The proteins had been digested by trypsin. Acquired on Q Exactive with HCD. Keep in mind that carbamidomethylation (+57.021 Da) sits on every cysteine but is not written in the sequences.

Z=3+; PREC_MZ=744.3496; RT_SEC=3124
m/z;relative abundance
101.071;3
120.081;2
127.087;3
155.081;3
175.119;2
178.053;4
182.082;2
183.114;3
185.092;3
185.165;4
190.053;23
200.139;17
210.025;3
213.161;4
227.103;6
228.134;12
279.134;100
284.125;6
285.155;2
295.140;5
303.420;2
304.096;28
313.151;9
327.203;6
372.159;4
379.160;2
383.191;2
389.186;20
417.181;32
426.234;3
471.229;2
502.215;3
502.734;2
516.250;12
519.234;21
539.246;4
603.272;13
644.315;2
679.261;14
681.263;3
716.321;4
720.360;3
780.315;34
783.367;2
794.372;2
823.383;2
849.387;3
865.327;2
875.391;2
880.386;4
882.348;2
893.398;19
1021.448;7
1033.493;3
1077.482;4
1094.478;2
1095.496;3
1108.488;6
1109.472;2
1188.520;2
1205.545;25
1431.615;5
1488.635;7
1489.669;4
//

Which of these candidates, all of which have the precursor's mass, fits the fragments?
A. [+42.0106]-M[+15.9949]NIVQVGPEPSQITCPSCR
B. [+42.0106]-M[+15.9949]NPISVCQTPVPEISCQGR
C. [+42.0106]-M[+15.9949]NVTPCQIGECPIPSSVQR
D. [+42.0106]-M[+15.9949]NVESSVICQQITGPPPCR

A
For the b and y ions, the match counts are 18 for A, 5 for B, 4 for C and 3 for D.

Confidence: very strong
Peaks accounted for:
* 101.071 = immonium Q
* 127.087 = GP-CO internal
* 155.081 = GP internal
* 175.119 = y(1)+
* 185.092 = PS internal
* 185.165 = IV-CO internal
* 190.053 = b(1)+
* 200.139 = NI-CO internal
* 213.161 = IV internal
* 227.103 = PE internal
* 228.134 = NI internal
* 284.125 = GPE internal
* 285.155 = QVG internal
* 295.140 = PSQ-H2O internal
* 304.096 = b(2)+
* 313.151 = PSQ internal
* 327.203 = NIV internal
* 383.191 = VGPE internal
* 389.186 = a(3)+
* 417.181 = b(3)+
* 426.234 = PSQI internal
* 502.215 = y(4)-NH3+
* 516.250 = b(4)+
* 519.234 = y(4)+
* 539.246 = PEPSQ internal
* 603.272 = y(10)++
* 644.315 = b(5)+
* 679.261 = y(5)+
* 716.321 = y(12)++
* 780.315 = y(6)+
* 783.367 = b(7)-NH3+
* 794.372 = y(14)++
* 849.387 = y(15)-H2O++
* 875.391 = y(7)-H2O+
* 893.398 = y(7)+
* 1021.448 = y(8)+
* 1108.488 = y(9)+
* 1188.520 = y(10)-NH3+
* 1205.545 = y(10)+
* 1431.615 = y(12)+
* 1488.635 = y(13)+